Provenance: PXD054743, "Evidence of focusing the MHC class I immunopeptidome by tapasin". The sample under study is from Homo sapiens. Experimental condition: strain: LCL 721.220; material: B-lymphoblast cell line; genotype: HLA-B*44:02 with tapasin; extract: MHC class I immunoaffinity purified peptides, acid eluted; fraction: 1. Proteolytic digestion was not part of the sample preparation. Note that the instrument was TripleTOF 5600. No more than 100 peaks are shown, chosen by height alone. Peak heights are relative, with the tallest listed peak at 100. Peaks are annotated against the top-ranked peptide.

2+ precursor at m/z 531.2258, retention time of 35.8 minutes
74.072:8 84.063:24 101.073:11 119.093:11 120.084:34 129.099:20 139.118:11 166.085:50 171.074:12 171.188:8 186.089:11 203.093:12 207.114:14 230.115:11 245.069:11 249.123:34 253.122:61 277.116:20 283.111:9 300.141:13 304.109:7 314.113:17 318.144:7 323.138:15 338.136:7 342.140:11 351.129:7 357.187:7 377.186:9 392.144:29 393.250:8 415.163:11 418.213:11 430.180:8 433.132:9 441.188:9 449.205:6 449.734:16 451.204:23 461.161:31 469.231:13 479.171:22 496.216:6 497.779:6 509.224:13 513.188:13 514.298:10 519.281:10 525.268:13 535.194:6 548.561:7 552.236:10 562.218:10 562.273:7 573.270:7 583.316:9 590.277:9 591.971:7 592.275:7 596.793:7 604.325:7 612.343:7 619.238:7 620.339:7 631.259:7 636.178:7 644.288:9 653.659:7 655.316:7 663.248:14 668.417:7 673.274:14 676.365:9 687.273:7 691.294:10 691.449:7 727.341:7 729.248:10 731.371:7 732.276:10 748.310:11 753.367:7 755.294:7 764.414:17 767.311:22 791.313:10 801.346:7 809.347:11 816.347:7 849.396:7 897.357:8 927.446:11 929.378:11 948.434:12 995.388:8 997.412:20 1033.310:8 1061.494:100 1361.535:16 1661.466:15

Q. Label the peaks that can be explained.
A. 166.085 (y1), 249.123 (a2), 253.122 (y2), 277.116 (b2), 392.144 (b3), 461.161 (b4-18), 479.171 (b4), 562.218 (b5-18), 663.248 (b6-18), 767.311 (y7-18), 791.313 (b7-18), 809.347 (b7), 897.357 (y8-17)

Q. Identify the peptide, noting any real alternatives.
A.
1. FEDSTTQSF, probability 99%

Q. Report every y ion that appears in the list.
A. y1 and y2.